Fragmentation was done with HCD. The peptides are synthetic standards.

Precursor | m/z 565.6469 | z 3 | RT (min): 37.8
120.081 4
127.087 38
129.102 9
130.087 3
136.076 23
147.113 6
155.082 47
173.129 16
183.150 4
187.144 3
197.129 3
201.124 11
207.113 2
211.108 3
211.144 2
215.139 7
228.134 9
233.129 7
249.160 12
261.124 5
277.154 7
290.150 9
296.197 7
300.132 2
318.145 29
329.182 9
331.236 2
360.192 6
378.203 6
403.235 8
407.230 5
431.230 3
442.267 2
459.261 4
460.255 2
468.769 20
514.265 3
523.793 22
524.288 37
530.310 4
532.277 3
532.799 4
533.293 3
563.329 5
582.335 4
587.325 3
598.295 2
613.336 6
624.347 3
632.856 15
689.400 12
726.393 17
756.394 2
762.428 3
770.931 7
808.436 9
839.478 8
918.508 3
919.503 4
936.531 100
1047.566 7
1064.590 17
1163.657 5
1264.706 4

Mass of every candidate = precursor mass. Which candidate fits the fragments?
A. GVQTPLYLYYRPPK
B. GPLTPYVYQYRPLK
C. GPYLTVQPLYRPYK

C, namely GPYLTVQPLYRPYK. Number of matched b and y ions: 5 for A, 3 for B and 19 for C.

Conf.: 0.99
Fragment assignments: 147.113 = y(1)+, 407.230 = y(3)+, 563.329 = y(4)+, 726.393 = y(5)+, 839.478 = y(6)+, 936.531 = y(7)+, 468.769 = y(7)++, 1064.590 = y(8)+, 532.799 = y(8)++, 1163.657 = y(9)+, 582.335 = y(9)++, 1264.706 = y(10)+, 632.856 = y(10)++, 689.400 = y(11)++, 770.931 = y(12)++, 155.082 = b(2)+, 318.145 = b(3)+, 431.230 = b(4)+, 532.277 = b(5)+, 129.102 = y(1)-H2O+, 130.087 = y(1)-NH3+, 919.503 = y(7)-NH3+, 460.255 = y(7)-NH3++, 1047.566 = y(8)-NH3+, 524.288 = y(8)-NH3++, 624.347 = y(10)-NH3++, 300.132 = b(3)-H2O+, 514.265 = b(5)-H2O+, 613.336 = b(6)-H2O+, 127.087 = a(2)+, 290.150 = a(3)+, 403.235 = a(4)+, 173.129 = internal-TV-CO, 183.150 = internal-PL-CO, 187.144 = internal-LT-CO, 197.129 = internal-LT-H2O, 201.124 = internal-TV, 211.144 = internal-PL, 215.139 = internal-LT, 228.134 = internal-VQ, 233.129 = internal-PY-CO, 249.160 = internal-YL-CO, 261.124 = internal-PY, 277.154 = internal-YL, 329.182 = internal-TVQ, 360.192 = internal-YLT-H2O, 378.203 = internal-YLT, 442.267 = internal-LTVQ, 530.310 = internal-PLYR, 136.076 = Imm-Y